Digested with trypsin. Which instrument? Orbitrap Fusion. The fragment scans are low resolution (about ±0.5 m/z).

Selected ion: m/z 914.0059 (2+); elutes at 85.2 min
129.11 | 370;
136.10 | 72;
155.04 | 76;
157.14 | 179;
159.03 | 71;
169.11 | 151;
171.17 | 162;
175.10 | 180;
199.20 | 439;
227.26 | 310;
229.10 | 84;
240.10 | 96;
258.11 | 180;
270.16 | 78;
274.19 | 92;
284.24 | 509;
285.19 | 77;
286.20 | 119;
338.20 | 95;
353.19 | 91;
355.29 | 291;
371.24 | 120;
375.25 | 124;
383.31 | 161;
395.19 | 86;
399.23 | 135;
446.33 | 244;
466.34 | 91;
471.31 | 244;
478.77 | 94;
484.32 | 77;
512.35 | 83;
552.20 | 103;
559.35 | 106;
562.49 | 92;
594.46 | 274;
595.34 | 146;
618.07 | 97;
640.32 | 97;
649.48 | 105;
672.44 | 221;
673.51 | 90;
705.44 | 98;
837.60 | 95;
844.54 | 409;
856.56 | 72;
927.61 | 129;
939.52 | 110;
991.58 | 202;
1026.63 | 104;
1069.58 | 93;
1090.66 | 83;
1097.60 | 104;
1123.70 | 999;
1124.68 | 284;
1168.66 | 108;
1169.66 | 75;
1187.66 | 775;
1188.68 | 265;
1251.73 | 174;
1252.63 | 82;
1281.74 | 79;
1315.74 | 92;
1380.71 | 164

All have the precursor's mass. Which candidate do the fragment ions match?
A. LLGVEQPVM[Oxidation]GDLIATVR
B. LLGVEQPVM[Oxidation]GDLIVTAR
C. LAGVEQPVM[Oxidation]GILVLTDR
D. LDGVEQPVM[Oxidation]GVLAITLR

Option: A; peptide: LLGVEQPVM[Oxidation]GDLIATVR. Matching the b and y ions to the spectrum gives 17 for A, 15 for B, 1 for C and 3 for D.

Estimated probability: 0.99
Fragment assignments: 157.14 y(1)-H2O; 175.10 y(1); 199.20 a(2); 227.26 b(2); 274.19 y(2); 284.24 b(3); 355.29 a(4); 375.25 y(3); 383.31 b(4); 446.33 y(4); 484.32 a(5); 512.35 b(5); 559.35 y(5); 594.46 y(11) 2+; 640.32 b(6); 672.44 y(6); 673.51 y(6) M+1; 844.54 y(8); 991.58 y(9); 1090.66 y(10); 1187.66 y(11); 1188.68 y(11) M+1; 1251.73 b(12)-NH3; 1252.63 b(12)-NH3 M+1; 1315.74 y(12)